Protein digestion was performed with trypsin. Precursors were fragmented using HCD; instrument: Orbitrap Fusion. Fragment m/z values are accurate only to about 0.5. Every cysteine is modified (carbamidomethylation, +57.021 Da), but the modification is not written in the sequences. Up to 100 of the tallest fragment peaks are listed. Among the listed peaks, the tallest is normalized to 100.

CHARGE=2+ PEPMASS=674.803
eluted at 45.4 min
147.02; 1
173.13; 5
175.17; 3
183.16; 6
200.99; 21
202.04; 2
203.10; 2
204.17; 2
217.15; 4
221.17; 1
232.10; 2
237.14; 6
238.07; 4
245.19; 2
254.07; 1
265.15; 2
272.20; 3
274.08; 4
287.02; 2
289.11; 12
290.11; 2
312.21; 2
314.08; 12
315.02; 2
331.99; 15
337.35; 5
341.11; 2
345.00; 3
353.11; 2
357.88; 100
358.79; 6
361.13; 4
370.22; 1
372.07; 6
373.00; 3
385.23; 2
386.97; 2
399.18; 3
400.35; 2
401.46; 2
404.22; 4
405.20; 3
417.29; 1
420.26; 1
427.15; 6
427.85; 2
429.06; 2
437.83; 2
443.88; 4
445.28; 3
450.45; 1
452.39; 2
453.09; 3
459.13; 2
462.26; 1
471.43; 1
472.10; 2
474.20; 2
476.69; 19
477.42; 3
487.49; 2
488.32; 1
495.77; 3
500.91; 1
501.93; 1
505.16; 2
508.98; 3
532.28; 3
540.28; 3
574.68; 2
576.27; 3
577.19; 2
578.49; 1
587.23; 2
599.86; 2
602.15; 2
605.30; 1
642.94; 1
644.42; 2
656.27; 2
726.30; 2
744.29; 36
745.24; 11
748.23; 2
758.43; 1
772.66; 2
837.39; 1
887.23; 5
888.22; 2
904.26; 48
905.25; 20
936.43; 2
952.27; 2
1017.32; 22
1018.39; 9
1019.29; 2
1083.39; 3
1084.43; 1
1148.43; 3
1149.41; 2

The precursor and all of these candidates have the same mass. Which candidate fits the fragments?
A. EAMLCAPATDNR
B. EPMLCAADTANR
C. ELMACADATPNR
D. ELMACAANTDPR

Choose A, EAMLCAPATDNR.

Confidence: 99%
Identified fragments: 175.17 [y1]; 289.11 [y2]; 404.22 [y3]; 505.16 [y4]; 576.27 [y5]; 744.29 [y7]; 904.26 [y8]; 1017.32 [y9]; 1148.43 [y10]; 200.99 [b2]; 331.99 [b3]; 445.28 [b4]; 887.23 [y8-NH3]; 314.08 [b3-H2O]; 427.15 [b4-H2O]; 173.13 [a2]; 745.24 [y7+i]; 888.22 [y8-NH3+i]; 905.25 [y8+i]; 1018.39 [y9+i]; 1149.41 [y10+i]